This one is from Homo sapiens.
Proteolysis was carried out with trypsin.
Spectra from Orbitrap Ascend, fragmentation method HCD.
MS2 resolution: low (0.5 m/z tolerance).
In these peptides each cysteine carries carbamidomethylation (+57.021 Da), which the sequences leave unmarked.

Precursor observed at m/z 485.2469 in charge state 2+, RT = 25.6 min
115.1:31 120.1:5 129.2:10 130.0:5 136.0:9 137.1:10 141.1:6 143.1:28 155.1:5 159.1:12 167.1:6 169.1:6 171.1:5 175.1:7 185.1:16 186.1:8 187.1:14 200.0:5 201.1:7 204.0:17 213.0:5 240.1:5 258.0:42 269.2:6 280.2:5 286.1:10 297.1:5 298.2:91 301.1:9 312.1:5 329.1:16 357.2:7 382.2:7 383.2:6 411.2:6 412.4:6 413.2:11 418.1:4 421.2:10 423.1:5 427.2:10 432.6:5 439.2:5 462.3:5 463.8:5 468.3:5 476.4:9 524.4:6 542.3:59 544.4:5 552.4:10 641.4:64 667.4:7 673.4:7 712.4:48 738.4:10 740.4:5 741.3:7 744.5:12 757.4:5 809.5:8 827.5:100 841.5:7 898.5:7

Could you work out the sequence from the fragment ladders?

Precursor at m/z 485.2469 and 2+, hence neutral mass 968.479 Da.

Reading the y ions from the C-terminus, with water plus a proton (19.018) as the start:
y ion 185.1: +166.1 = a stretch of undetermined residues
y ion 298.2: +113.1 = L/I
y ion 413.2: +115.0 = D
y ion 542.3: +129.1 = E
y ion 641.4: +99.1 = V
y ion 712.4: +71.0 = A
y ion 827.5: +115.1 = D
y ion 898.5: +71.0 = A
How far from the last y ion to MH+? 71.0 = A

b ladder from the N-terminus, baseline proton = 1.007:
b2 143.1: +142.1 = tentatively A + A
b3 258.0: +114.9 = D
b4 329.1: +71.1 = A

Putting the steps together: AADAVEDL<166.1>. This is not a full sequence. I and L are not distinguished.

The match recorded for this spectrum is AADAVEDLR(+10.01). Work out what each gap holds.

- R(+10.01): calculated 166.109, observed 166.1
Total: 968.480 Da calculated, 968.479 Da from the precursor.

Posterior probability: 0.99
Assignments:
| m/z | ion |
|---|---|
| 827.5 | y7 |
| 298.2 | y2 |
| 641.4 | y5 |
| 542.3 | y4 |
| 712.4 | y6 |
| 258.0 | b3 |
| 115.1 | a2 |
| 143.1 | b2 |
| 185.1 | y1 |
| 329.1 | b4 |
| 413.2 | y3 |
| 301.1 | a4 |
| 476.4 | p-H2O++ |
| 898.5 | y8 |
| 167.1 | y1-H2O |
| 280.2 | y2-H2O |
| 240.1 | b3-H2O |